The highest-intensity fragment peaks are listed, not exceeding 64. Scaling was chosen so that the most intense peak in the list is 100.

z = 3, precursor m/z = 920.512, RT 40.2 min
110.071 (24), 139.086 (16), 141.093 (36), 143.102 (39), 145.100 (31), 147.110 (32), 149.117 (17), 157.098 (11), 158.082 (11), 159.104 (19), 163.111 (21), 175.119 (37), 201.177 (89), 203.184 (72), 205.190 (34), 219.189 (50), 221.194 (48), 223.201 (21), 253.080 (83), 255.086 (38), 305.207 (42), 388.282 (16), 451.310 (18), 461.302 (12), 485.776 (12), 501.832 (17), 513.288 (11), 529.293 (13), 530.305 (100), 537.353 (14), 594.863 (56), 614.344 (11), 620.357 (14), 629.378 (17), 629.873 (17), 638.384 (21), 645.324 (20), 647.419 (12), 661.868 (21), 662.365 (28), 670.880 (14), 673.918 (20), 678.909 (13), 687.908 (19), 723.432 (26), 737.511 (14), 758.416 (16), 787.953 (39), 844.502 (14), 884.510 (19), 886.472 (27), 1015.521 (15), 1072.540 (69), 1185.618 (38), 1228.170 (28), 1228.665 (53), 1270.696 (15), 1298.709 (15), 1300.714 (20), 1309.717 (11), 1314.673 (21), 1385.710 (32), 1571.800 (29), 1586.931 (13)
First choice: (itraq8)-KK(itraq8)HADSVAELGEQIDNLQR
Est. probability: 85%
Runners-up: K(itraq8)K(itraq8)HADSVAELGEQIDNLQR, probability 15%
Elemental formula: C104[13C]14H199N35[15N]2O38
Precursor neutral mass: 2758.514 Da
Residues whose order the peaks leave open: K1-H3, N16-Q18
Fragment ions (top candidate):
imm(H)	110.071
y1+	175.119
b3++	501.832
y4+	530.305
b4++	537.353
b5++	594.863
b6-H2O++	629.378
b6-NH3++	629.873
b6++	638.384
y5+	645.324
b7-H2O++	678.909
b7++	687.908
b8++	723.432
y6+	758.416
b9++	787.953
b10++	844.502
y7+	886.472
y8+	1015.521
y9+	1072.540
y10+	1185.618
y11+	1314.673
y12+	1385.710
y14+	1571.800

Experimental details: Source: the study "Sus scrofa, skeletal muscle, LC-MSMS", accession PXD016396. Material from Sus scrofa domesticus was analysed. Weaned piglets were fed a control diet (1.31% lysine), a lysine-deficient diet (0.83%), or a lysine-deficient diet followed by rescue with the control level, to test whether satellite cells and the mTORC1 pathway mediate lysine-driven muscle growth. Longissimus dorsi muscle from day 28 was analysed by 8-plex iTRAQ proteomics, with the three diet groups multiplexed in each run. Sample conditions: run type: fraction series; strain: Duroc x Landrace x Large White crossbred; material: longissimus dorsi skeletal muscle; multiplexed diets: control (1.31% lysine), lysine deficiency (0.83% lysine), lysine rescue, pooled reference; fraction: 12. Protein digestion was performed with trypsin. Instrument: Orbitrap Fusion (fragmentation by HCD).